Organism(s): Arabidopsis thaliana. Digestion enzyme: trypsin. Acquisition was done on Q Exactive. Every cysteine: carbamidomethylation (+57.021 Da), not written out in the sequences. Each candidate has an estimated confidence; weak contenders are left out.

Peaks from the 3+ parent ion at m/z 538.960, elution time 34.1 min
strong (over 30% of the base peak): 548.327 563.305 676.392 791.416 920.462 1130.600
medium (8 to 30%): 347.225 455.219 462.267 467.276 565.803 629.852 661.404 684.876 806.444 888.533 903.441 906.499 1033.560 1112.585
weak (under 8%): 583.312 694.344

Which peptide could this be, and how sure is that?
EVQKPLEDITDSLK
Conf.: secure

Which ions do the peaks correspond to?
563.305: y5, 1130.600: y10, 920.462: y8, 791.416: y7, 676.392: y6, 347.225: y3, 629.852: y11 2+, 455.219: int. PLED, 565.803: y10 2+, 684.876: y12-H2O 2+, 903.441: y8-NH3, 1112.585: y10-H2O, 806.444: b7-H2O

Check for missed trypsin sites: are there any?
None present.